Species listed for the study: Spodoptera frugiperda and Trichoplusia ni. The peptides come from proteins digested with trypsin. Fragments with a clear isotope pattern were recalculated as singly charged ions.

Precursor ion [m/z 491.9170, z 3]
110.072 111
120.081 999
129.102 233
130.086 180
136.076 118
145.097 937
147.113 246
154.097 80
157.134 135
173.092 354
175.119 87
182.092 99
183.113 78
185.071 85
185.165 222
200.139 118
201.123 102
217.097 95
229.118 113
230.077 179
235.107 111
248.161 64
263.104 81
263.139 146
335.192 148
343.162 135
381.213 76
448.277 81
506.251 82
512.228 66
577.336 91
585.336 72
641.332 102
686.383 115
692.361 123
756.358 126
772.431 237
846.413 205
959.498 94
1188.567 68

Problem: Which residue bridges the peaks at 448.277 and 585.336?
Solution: The gap equals 137.059 and corresponds to histidine (H), which has a residue mass of 137.059.

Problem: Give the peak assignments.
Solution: [(147.113, "y1"), (248.161, "y2"), (335.192, "y3"), (448.277, "y4"), (585.336, "y5"), (686.383, "y6"), (846.413, "y7"), (959.498, "y8"), (1188.567, "y10"), (173.092, "b2"), (129.102, "y1-H2O"), (130.086, "y1-NH3"), (145.097, "a2"), (343.162, "int(LDN)"), (512.228, "int(LC[Carbamidomethyl]TH)"), (110.072, "immonium H")]

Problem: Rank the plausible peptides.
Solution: TALDNLC[Carbamidomethyl]THLSTK (99%)

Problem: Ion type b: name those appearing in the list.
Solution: b2.

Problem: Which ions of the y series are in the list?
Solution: y1, y2, y3, y4, y5, y6, y7, y8 and y10.

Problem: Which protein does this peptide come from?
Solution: Pulmonary surfactant-associated protein B (LOC118265213, A0A9R0EA71, Spodoptera frugiperda), residues 678 to 690; number of other genes with the same peptide: 1.